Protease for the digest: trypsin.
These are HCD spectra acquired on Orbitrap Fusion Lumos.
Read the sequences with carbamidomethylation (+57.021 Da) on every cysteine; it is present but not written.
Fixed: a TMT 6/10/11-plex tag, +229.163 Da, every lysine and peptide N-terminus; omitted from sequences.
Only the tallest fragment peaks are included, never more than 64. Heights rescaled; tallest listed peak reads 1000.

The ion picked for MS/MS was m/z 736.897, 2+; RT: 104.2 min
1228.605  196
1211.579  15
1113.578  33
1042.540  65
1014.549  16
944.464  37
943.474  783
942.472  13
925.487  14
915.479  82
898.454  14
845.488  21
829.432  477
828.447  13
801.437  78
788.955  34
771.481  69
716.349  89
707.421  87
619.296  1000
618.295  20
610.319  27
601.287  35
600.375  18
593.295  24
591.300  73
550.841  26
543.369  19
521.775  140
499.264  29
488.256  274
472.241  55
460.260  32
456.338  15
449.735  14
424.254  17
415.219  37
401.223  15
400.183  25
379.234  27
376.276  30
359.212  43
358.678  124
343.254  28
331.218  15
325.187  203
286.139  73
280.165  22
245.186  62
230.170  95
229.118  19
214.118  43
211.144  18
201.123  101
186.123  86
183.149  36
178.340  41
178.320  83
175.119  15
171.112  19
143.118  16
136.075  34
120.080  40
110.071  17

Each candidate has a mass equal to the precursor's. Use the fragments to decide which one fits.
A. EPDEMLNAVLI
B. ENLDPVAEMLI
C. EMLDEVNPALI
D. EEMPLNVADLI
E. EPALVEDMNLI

(D)
Matched b and y ions per candidate: 4 for A, 3 for B, 3 for C, 10 for D and 3 for E.

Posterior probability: 99%
Peak identities: 143.118 = internal VA-CO, 171.112 = internal VA, 183.149 = internal PL-CO, 186.123 = internal NV-CO, 201.123 = internal DL-CO, 211.144 = internal PL, 214.118 = internal NV, 229.118 = internal DL, 230.170 = intact tag, 245.186 = y2, 286.139 = internal VAD, 325.187 = internal PLN, 331.218 = a1, 359.212 = b1, 400.183 = internal NVAD, 424.254 = internal PLNV, 460.260 = a2, 488.256 = b2, 591.300 = a3, 601.287 = b3-H2O, 610.319 = internal PLNVAD, 619.296 = b3, 716.349 = b4, 801.437 = a5, 829.432 = b5, 915.479 = a6, 943.474 = b6, 1014.549 = a7, 1042.540 = b7, 1113.578 = b8, 1211.579 = b9-NH3, 1228.605 = b9